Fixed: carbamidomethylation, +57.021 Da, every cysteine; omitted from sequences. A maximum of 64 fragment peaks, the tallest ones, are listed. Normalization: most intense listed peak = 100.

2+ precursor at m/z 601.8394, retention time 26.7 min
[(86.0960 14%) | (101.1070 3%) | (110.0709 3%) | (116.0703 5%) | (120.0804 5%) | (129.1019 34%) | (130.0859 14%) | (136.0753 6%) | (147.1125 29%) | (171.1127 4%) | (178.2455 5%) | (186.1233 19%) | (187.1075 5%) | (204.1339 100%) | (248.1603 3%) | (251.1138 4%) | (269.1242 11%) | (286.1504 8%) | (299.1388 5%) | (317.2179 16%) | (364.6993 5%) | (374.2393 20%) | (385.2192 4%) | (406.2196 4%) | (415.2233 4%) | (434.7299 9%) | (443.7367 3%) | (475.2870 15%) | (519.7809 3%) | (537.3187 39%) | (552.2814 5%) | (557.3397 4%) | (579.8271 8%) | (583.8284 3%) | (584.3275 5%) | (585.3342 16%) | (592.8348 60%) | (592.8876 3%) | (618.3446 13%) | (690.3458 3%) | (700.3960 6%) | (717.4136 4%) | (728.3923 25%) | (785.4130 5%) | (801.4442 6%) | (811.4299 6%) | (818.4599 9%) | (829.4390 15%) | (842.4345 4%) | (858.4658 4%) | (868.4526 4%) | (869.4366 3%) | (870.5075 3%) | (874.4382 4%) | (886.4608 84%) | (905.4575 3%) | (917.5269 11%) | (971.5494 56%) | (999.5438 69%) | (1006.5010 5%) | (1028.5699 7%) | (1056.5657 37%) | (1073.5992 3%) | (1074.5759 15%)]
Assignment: ERVTVE[+14.0157]TGLGK (0.90)
Calculated mass: 1201.6667 Da | Matched intensity: 89% | Cleavages seen: 10 of 10 | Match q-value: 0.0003 | Observed mass: 1201.664 Da | Order not fixed by the main ion series: none
Labelled peaks:
[(86.0960 14%) <imm(L/I)> | (101.1070 3%) <imm(K)> | (110.0709 3%) <unknown> | (116.0703 5%) <unknown> | (120.0804 5%) <unknown> | (129.1019 34%) <y1-H2O> | (130.0859 14%) <y1-NH3> | (136.0753 6%) <unknown> | (147.1125 29%) <y1> | (171.1127 4%) <int. GL> | (178.2455 5%) <unknown> | (186.1233 19%) <y2-H2O> | (187.1075 5%) <y2-NH3> | (204.1339 100%) <y2> | (248.1603 3%) <unknown> | (251.1138 4%) <unknown> | (269.1242 11%) <b2-NH3> | (286.1504 8%) <b2> | (299.1388 5%) <unknown> | (317.2179 16%) <y3> | (364.6993 5%) <b6(2+)> | (374.2393 20%) <y4> | (385.2192 4%) <b3> | (406.2196 4%) <b7-H2O(2+)> | (415.2233 4%) <b7(2+)> | (434.7299 9%) <b8-H2O(2+)> | (443.7367 3%) <b8(2+)> | (475.2870 15%) <y5> | (519.7809 3%) <b10-H2O(2+)> | (537.3187 39%) <y10(2+)> | (552.2814 5%) <unknown> | (557.3397 4%) <a5> | (579.8271 8%) <unknown> | (583.8284 3%) <unknown> | (584.3275 5%) <unknown> | (585.3342 16%) <b5> | (592.8348 60%) <precursor-H2O(2+)> | (592.8876 3%) <unknown> | (618.3446 13%) <y6> | (690.3458 3%) <unknown> | (700.3960 6%) <a6> | (717.4136 4%) <y7> | (728.3923 25%) <b6> | (785.4130 5%) <unknown> | (801.4442 6%) <a7> | (811.4299 6%) <b7-H2O> | (818.4599 9%) <y8> | (829.4390 15%) <b7> | (842.4345 4%) <unknown> | (858.4658 4%) <a8> | (868.4526 4%) <b8-H2O> | (869.4366 3%) <b8-NH3> | (870.5075 3%) <unknown> | (874.4382 4%) <unknown> | (886.4608 84%) <b8> | (905.4575 3%) <unknown> | (917.5269 11%) <y9> | (971.5494 56%) <a9> | (999.5438 69%) <b9> | (1006.5010 5%) <unknown> | (1028.5699 7%) <a10> | (1056.5657 37%) <b10> | (1073.5992 3%) <unknown> | (1074.5759 15%) <unknown>]

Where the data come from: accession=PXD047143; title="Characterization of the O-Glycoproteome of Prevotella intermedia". Sample from Prevotella intermedia ATCC 25611 = DSM 20706. The sample: strain: ATCC 25611. Digestion was done with trypsin. Which instrument? Orbitrap Fusion Lumos.